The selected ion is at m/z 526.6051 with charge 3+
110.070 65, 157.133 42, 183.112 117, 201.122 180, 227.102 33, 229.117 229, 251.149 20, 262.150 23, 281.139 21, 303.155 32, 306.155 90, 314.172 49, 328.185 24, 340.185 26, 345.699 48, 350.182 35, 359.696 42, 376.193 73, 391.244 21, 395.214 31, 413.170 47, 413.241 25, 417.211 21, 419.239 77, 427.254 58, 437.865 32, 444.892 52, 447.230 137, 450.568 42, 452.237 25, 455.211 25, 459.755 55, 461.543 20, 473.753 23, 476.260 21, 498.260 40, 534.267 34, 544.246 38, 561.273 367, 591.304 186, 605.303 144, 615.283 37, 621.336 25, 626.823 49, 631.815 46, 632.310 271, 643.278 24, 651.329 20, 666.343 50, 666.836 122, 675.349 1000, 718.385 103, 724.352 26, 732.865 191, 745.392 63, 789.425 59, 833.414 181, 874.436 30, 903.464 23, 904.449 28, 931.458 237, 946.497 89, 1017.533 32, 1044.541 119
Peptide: LDPAHLGEIANANSR [99%]
Modified residues: none
Elemental formula: C66H108N22O23
Monoisotopic mass: 1576.7958 Da
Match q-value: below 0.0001
Precursor neutral mass: 1576.793 Da
Cleavage: one end was not made by the enzyme
Residues whose order the peaks leave open: S14-R15
Annotation: 262.150: y2+ | 376.193: y3+ | 447.230: y4+ | 561.273: y5+ | 281.139: y5++ | 632.310: y6+ | 745.392: y7+ | 874.436: y8+ | 931.458: y9+ | 1044.541: y10+ | 591.304: y11++ | 626.823: y12++ | 675.349: y13++ | 450.568: y13+++ | 732.865: y14++ | 229.117: b2+ | 534.267: b5+ | 833.414: b8+ | 417.211: b8++ | 946.497: b9+ | 473.753: b9++ | 1017.533: b10+ | 544.246: y5-NH3+ | 615.283: y6-NH3+ | 666.343: y13-H2O++ | 666.836: y13-NH3++ | 724.352: y14-NH3++ | 201.122: a2+ | 251.149: internal HL | 306.155: internal PAH | 314.172: internal EIA | 413.241: internal LGEI | 419.239: internal PAHL | 476.260: internal PAHLG | 605.303: internal PAHLGE | 110.070: immonium H

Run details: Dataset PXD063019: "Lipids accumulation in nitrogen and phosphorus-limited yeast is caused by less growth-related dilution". Species listed for the study: Yarrowia lipolytica and Rhodotorula toruloides. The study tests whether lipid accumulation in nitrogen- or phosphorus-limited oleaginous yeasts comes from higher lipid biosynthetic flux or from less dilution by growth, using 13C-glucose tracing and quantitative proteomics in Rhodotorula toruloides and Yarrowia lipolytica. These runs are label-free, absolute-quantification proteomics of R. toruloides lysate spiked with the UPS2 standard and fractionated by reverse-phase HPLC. Experimental condition: strain: IFO0880; material: cells; method: label-free data-dependent acquisition, Orbitrap Fusion Lumos. The peptides result from digestion with trypsin. Peptides were fragmented with HCD.